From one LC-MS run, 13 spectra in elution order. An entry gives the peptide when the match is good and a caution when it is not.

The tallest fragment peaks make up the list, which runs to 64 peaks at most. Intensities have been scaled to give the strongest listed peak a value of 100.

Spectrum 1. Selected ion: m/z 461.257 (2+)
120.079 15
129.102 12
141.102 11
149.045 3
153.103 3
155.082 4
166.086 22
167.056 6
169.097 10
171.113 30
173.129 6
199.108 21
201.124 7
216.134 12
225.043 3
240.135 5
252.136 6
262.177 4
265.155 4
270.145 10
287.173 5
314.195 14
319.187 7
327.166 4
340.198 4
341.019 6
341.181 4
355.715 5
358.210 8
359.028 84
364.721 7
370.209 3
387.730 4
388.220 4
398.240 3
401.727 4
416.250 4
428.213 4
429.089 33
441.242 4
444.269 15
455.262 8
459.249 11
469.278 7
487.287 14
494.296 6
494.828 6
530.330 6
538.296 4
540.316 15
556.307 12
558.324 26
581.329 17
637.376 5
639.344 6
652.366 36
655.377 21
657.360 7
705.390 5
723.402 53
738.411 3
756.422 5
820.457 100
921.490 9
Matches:
  TPAASKTVF	near certain
Peak identities:
| m/z | ion |
|---|---|
| 120.079 | F immonium |
| 141.102 | internal PA-CO |
| 166.086 | y1 |
| 169.097 | internal PA |
| 171.113 | a2 |
| 173.129 | internal TV-CO |
| 199.108 | b2 |
| 201.124 | internal TV |
| 216.134 | internal SK |
| 240.135 | internal PAA |
| 252.136 | b3-H2O |
| 265.155 | y2 |
| 270.145 | b3 |
| 287.173 | internal ASK |
| 327.166 | internal PAAS |
| 341.181 | b4 |
| 358.210 | internal AASK |
| 388.220 | internal ASKT |
| 401.727 | y8-H2O^2+ |
| 416.250 | internal SKTV |
| 428.213 | b5 |
| 455.262 | internal PAASK |
| 494.296 | y4 |
| 538.296 | b6-H2O |
| 556.307 | b6 |
| 581.329 | y5 |
| 639.344 | b7-H2O |
| 652.366 | y6 |
| 657.360 | b7 |
| 705.390 | y7-H2O |
| 723.402 | y7 |
| 738.411 | b8-H2O |
| 756.422 | b8 |
| 820.457 | y8 |

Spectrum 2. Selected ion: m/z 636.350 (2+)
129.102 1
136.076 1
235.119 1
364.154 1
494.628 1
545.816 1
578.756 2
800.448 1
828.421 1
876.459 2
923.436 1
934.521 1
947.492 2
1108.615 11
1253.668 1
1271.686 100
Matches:
  APRAPQALERY	very likely
Peak identities:
| m/z | ion |
|---|---|
| 136.076 | Y immonium |
| 545.816 | b10^2+ |
| 876.459 | y7 |
| 934.521 | b9 |
| 947.492 | y8 |
| 1271.686 | prec |

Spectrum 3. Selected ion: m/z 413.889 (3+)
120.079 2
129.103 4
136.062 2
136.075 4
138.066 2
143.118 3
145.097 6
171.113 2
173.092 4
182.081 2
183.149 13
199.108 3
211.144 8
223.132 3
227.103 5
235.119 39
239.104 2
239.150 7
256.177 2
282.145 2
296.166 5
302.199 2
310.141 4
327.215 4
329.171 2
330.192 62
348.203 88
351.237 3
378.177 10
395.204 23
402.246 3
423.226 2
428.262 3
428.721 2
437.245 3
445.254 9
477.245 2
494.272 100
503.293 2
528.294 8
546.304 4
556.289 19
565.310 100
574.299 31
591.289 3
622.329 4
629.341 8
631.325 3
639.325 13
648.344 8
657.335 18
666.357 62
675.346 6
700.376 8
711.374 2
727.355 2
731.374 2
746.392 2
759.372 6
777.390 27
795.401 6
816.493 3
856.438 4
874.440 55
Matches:
  HPLPETAVRGY	near certain
Peak identities:
| m/z | ion |
|---|---|
| 136.075 | Y immonium |
| 143.118 | internal AV-CO |
| 145.097 | internal TA-CO |
| 171.113 | internal AV |
| 173.092 | internal TA |
| 182.081 | y1 |
| 183.149 | internal PL-CO |
| 199.108 | internal PE-CO |
| 211.144 | internal PL |
| 223.132 | b4^2+ |
| 227.103 | internal PE |
| 235.119 | b2 |
| 239.104 | y2 |
| 256.177 | internal VR |
| 327.215 | internal AVR |
| 329.171 | b6-H2O^2+ |
| 330.192 | b3-H2O |
| 348.203 | b3 |
| 378.177 | y3-NH3 |
| 395.204 | y3 |
| 423.226 | b8^2+ |
| 428.262 | internal TAVR |
| 445.254 | b4 |
| 477.245 | y4-NH3 |
| 494.272 | y4 |
| 546.304 | a5 |
| 556.289 | b5-H2O |
| 565.310 | y5 |
| 574.299 | b5 |
| 648.344 | y6-H2O |
| 657.335 | b6-H2O |
| 666.357 | y6 |
| 675.346 | b6 |
| 777.390 | y7-H2O |
| 795.401 | y7 |
| 874.440 | y8-H2O |

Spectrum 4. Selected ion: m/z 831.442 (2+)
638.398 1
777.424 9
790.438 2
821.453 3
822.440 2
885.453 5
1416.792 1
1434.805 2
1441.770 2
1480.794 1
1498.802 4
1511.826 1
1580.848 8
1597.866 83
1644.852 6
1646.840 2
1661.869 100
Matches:
  RPLEM[Oxidation]IEPRTLQY	toss-up
Peak identities:
| m/z | ion |
|---|---|
| 777.424 | y6 |
| 821.453 | b7-CH4SO |
| 822.440 | prec-H2O^2+ |
| 885.453 | b7 |
| 1416.792 | b12-CH4SO |
| 1441.770 | y12-CH4SO |
| 1480.794 | b12 |
| 1661.869 | prec |

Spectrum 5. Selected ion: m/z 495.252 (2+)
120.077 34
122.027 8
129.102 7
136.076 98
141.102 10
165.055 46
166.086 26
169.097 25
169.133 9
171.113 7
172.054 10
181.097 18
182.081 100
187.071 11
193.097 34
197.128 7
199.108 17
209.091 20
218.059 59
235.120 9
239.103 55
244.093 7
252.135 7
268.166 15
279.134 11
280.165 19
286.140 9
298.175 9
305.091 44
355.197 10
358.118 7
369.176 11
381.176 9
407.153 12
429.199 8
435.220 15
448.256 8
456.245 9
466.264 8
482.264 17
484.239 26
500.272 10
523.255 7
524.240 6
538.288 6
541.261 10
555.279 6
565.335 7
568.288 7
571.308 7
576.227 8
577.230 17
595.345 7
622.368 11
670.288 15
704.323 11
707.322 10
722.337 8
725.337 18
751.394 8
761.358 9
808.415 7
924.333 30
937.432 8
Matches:
  APVPTVGEGY	near certain
Peak identities:
| m/z | ion |
|---|---|
| 136.076 | Y immonium |
| 141.102 | a2 |
| 169.097 | b2 |
| 182.081 | y1 |
| 239.103 | y2 |
| 244.093 | internal GEG |
| 268.166 | b3 |
| 280.165 | internal VPT-H2O |
| 286.140 | internal VGE |
| 298.175 | internal VPT |
| 355.197 | internal PTVG |
| 407.153 | y4-H2O |
| 448.256 | b5-H2O |
| 466.264 | b5 |
| 484.239 | internal PTVGE |
| 524.240 | y5 |
| 541.261 | internal PTVGEG |
| 565.335 | b6 |
| 704.323 | y7-H2O |
| 722.337 | y7 |
| 751.394 | b8 |
| 808.415 | b9 |

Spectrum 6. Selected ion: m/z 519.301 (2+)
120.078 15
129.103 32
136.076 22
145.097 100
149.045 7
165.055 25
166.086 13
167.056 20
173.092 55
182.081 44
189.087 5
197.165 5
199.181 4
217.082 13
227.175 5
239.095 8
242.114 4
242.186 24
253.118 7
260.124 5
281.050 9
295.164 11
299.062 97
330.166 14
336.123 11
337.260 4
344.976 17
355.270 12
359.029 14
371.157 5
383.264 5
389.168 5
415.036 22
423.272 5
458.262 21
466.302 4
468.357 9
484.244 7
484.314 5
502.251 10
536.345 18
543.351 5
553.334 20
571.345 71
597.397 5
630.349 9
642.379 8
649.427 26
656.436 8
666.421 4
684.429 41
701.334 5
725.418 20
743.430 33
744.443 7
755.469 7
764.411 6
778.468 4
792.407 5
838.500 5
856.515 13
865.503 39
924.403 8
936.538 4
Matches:
  TASELKILY	near certain
Peak identities:
| m/z | ion |
|---|---|
| 136.076 | Y immonium |
| 145.097 | a2 |
| 173.092 | b2 |
| 182.081 | y1 |
| 189.087 | internal SE-CO |
| 199.181 | internal IL-CO |
| 217.082 | internal SE |
| 227.175 | internal IL |
| 242.114 | b3-H2O |
| 242.186 | internal LK |
| 260.124 | b3 |
| 295.164 | y2 |
| 330.166 | internal SEL |
| 355.270 | internal LKI |
| 371.157 | b4-H2O |
| 389.168 | b4 |
| 458.262 | internal SELK |
| 468.357 | internal LKIL |
| 484.244 | b5-H2O |
| 484.314 | internal ELKI |
| 502.251 | b5 |
| 536.345 | y4 |
| 630.349 | b6 |
| 649.427 | y5 |
| 725.418 | b7-H2O |
| 743.430 | b7 |
| 778.468 | y6 |
| 838.500 | b8-H2O |
| 856.515 | b8 |
| 865.503 | y7 |
| 936.538 | y8 |

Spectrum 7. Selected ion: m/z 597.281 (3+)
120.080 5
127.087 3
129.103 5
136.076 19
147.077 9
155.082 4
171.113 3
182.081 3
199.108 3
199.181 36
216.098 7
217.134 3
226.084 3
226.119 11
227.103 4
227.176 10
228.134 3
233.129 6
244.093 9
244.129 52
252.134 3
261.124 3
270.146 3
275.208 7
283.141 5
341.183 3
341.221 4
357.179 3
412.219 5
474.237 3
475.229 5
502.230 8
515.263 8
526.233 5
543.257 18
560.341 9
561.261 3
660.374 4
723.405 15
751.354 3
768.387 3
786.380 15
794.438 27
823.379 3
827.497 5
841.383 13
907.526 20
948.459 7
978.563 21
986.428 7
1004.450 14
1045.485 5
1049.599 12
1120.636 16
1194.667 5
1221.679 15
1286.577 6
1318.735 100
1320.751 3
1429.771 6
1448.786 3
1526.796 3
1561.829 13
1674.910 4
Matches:
  GPSPYPQGGYPQGPYPQ	near certain
Peak identities:
| m/z | ion |
|---|---|
| 127.087 | a2 |
| 136.076 | Y immonium |
| 147.077 | y1 |
| 155.082 | b2 |
| 226.119 | y2-H2O |
| 227.103 | y2-NH3 |
| 244.129 | y2 |
| 283.141 | internal PQG |
| 474.237 | a5 |
| 502.230 | b5 |
| 543.257 | internal PYPQG |
| 561.261 | y5 |
| 786.380 | y7 |
| 823.379 | b9-H2O |
| 841.383 | b9 |
| 986.428 | b10-H2O |
| 1004.450 | b10 |
| 1286.577 | b13 |

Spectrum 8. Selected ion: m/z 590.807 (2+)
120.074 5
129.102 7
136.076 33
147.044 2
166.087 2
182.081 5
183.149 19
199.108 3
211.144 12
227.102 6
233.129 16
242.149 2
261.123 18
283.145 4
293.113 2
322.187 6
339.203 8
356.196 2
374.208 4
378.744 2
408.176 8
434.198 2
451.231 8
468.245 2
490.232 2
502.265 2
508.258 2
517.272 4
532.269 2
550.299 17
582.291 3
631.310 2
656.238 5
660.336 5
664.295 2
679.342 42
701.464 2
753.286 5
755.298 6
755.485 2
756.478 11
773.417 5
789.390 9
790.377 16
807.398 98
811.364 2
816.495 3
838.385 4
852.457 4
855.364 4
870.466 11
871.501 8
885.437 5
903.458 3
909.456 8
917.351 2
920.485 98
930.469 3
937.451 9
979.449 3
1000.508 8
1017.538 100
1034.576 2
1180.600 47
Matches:
  YPLQEVERF	near certain
Peak identities:
| m/z | ion |
|---|---|
| 136.076 | Y immonium |
| 166.087 | y1 |
| 183.149 | internal PL-CO |
| 211.144 | internal PL |
| 233.129 | a2 |
| 242.149 | internal LQ |
| 261.123 | b2 |
| 322.187 | y2 |
| 339.203 | internal PLQ |
| 356.196 | b3-H2O |
| 374.208 | b3 |
| 451.231 | y3 |
| 468.245 | internal PLQE |
| 502.265 | b4 |
| 550.299 | y4 |
| 582.291 | prec-NH3^2+ |
| 631.310 | b5 |
| 679.342 | y5 |
| 789.390 | y6-H2O |
| 790.377 | y6-NH3 |
| 807.398 | y6 |
| 903.458 | y7-NH3 |
| 920.485 | y7 |
| 1000.508 | y8-NH3 |
| 1017.538 | y8 |
| 1180.600 | prec |

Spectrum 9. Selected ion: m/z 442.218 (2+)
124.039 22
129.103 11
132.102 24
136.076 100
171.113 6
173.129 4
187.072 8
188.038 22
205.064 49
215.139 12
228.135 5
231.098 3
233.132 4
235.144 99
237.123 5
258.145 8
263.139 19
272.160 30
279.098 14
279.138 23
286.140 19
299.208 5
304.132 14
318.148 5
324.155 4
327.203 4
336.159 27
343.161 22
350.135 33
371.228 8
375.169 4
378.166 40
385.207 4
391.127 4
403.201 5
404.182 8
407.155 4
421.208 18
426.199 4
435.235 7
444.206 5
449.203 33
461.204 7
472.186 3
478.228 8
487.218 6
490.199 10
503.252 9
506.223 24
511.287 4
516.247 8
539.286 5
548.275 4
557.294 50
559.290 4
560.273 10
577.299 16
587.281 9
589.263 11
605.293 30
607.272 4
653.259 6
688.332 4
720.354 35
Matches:
  VYDAVGM[Oxidation]L	near certain
Peak identities:
| m/z | ion |
|---|---|
| 132.102 | y1 |
| 136.076 | Y immonium |
| 171.113 | internal AV |
| 187.072 | internal DA |
| 205.064 | internal GM[Oxidation] |
| 215.139 | y2-CH4SO |
| 228.135 | internal AVG |
| 235.144 | a2 |
| 263.139 | b2 |
| 272.160 | y3-CH4SO |
| 279.098 | internal YD |
| 279.138 | y2 |
| 286.140 | internal DAV |
| 304.132 | internal VGM[Oxidation] |
| 318.148 | y3-H2O |
| 336.159 | y3 |
| 343.161 | internal DAVG |
| 350.135 | internal YDA |
| 371.228 | y4-CH4SO |
| 375.169 | internal AVGM[Oxidation] |
| 378.166 | b3 |
| 421.208 | a4 |
| 449.203 | b4 |
| 548.275 | b5 |
| 557.294 | y6-CH4SO |
| 577.299 | a6 |
| 587.281 | b6-H2O |
| 605.293 | b6 |
| 688.332 | b7-CH4SO |
| 720.354 | y7-CH4SO |

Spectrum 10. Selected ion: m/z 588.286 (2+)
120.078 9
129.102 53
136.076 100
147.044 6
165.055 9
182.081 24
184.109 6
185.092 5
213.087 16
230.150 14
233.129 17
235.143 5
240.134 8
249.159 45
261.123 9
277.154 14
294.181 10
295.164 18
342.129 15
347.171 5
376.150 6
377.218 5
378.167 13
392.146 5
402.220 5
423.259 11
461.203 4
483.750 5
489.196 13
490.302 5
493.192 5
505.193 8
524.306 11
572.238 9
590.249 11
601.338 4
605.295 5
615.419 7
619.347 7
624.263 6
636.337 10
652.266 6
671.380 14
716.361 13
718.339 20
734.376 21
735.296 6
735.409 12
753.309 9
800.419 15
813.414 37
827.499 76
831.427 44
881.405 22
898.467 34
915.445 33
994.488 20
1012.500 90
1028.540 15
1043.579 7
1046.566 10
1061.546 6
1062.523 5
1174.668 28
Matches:
  YPDEFTKLY	near certain
Peak identities:
| m/z | ion |
|---|---|
| 136.076 | Y immonium |
| 182.081 | y1 |
| 233.129 | a2 |
| 261.123 | b2 |
| 277.154 | y2-H2O |
| 295.164 | y2 |
| 342.129 | internal PDE |
| 376.150 | b3 |
| 377.218 | internal FTK |
| 378.167 | internal EFT |
| 392.146 | internal DEF |
| 423.259 | y3 |
| 489.196 | internal PDEF |
| 490.302 | internal FTKL |
| 493.192 | internal DEFT |
| 505.193 | b4 |
| 524.306 | y4 |
| 590.249 | internal PDEFT |
| 624.263 | a5 |
| 652.266 | b5 |
| 671.380 | y5 |
| 718.339 | internal PDEFTK |
| 735.296 | b6-H2O |
| 753.309 | b6 |
| 800.419 | y6 |
| 881.405 | b7 |
| 915.445 | y7 |
| 994.488 | b8 |
| 1012.500 | y8 |

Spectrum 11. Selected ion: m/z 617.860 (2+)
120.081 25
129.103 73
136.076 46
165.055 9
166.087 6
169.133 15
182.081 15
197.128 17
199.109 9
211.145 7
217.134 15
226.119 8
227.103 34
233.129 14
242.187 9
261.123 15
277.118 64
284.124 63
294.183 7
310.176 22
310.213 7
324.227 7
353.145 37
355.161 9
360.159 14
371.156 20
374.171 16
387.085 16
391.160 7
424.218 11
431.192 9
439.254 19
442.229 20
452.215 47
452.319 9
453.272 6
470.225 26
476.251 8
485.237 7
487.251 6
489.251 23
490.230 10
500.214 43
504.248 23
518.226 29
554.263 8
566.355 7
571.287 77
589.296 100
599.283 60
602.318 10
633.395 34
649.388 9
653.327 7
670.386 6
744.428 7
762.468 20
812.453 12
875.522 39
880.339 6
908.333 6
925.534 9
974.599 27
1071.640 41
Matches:
  YPVIEPLLKY	near certain
Peak identities:
| m/z | ion |
|---|---|
| 136.076 | Y immonium |
| 182.081 | y1 |
| 233.129 | a2 |
| 261.123 | b2 |
| 310.176 | y2 |
| 310.213 | internal PVI |
| 324.227 | internal PLL |
| 439.254 | internal PVIE |
| 453.272 | internal IEPL |
| 602.318 | b5 |
| 633.395 | y5 |
| 649.388 | internal PVIEPL |
| 744.428 | y6-H2O |
| 812.453 | b7 |
| 875.522 | y7 |
| 925.534 | b8 |
| 974.599 | y8 |
| 1071.640 | y9 |

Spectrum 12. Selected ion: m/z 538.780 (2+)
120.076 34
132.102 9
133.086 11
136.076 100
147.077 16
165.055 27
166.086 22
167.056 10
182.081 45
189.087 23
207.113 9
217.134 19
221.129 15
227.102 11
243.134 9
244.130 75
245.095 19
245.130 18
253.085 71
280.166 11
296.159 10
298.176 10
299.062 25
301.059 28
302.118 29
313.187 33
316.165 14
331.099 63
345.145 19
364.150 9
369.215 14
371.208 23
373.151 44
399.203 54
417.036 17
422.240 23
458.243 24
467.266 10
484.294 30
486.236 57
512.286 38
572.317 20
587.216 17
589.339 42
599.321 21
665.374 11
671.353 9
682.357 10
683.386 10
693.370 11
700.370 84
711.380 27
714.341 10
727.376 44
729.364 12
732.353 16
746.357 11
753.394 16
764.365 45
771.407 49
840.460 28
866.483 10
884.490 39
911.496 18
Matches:
  QALPGPFLSM[Oxidation]	very likely
Peak identities:
| m/z | ion |
|---|---|
| 189.087 | y2-CH4SO |
| 253.085 | y2 |
| 296.159 | b3-NH3 |
| 313.187 | b3 |
| 467.266 | b5 |
| 683.386 | a7 |
| 693.370 | b7-H2O |
| 700.370 | y7-CH4SO |
| 711.380 | b7 |
| 746.357 | y7-H2O |
| 764.365 | y7 |
| 884.490 | y9-CH4SO |
| 911.496 | b9 |

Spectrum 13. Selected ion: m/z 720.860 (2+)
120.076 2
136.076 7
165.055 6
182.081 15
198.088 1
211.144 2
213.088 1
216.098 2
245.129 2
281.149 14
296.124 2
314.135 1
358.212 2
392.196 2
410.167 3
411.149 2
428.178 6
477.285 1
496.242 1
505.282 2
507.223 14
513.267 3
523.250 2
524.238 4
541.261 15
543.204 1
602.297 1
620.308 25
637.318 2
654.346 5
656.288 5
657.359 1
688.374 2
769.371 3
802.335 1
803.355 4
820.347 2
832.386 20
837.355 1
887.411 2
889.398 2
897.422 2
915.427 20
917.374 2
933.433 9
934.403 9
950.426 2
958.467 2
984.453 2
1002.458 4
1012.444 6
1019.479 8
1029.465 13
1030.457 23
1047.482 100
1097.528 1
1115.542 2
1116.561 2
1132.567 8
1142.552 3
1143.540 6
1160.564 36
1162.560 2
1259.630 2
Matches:
  LPFFDPDTNIVY	very likely
  PLFFDPDTNIVY	long shot
These differ by one swap of neighbours.
Peak identities under the best match:
| m/z | ion |
|---|---|
| 136.076 | Y immonium |
| 182.081 | y1 |
| 198.088 | internal TN-H2O |
| 211.144 | b2 |
| 213.088 | internal DP |
| 216.098 | internal TN |
| 245.129 | internal PF |
| 281.149 | y2 |
| 296.124 | internal PDT-H2O |
| 314.135 | internal PDT |
| 358.212 | b3 |
| 392.196 | internal PFF |
| 428.178 | internal PDTN |
| 477.285 | a4 |
| 505.282 | b4 |
| 507.223 | internal PFFD |
| 541.261 | internal PDTNI |
| 602.297 | b5-H2O |
| 620.308 | b5 |
| 832.386 | b7 |
| 915.427 | b8-H2O |
| 933.433 | b8 |
| 1019.479 | a9 |
| 1029.465 | b9-H2O |
| 1030.457 | b9-NH3 |
| 1047.482 | b9 |
| 1132.567 | a10 |
| 1142.552 | b10-H2O |
| 1143.540 | b10-NH3 |
| 1160.564 | b10 |
| 1259.630 | b11 |

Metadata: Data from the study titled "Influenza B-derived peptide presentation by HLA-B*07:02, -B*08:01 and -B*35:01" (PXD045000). Species sampled: Homo sapiens. The sample: strain: C1R.B*35:01; material: B-lymphoblastoid cells; genotype: transfected with HLA-B*35:01; treatment: uninfected; extract: HLA class I peptides immunopurified with W6/32 antibody; fraction: pool 3. These peptides were analyzed without prior protease digestion. Acquisition instrument: Q Exactive.